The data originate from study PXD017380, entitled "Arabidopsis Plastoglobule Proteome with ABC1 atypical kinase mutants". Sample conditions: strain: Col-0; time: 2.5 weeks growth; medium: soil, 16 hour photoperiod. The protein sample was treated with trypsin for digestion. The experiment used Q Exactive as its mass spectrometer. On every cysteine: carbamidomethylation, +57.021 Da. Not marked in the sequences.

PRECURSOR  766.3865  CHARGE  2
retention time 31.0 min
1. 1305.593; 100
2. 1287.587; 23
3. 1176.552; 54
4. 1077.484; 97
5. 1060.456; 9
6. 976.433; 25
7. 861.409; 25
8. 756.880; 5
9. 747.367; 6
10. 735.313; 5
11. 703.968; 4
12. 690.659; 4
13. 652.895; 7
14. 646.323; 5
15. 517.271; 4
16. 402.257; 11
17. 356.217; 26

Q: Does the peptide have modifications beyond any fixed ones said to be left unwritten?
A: No, none to report.

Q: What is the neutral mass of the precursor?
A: Multiplying (m/z − 1.00728) by 2 gives a neutral mass of 1530.758 Da.

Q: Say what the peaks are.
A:
- y4, 517.271
- y5 +E, 646.323
- y6 +T, 747.367
- y7 +N, 861.409
- y8 +D, 976.433
- y9 +T, 1077.484
- y10 +V, 1176.552
- y11 +E, 1305.593
- b3 +IIE, 356.217
- y9-17, 1060.456
- y11-18, 1287.587

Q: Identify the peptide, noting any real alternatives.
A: {"IIEVTDNTEDINR": "99%"}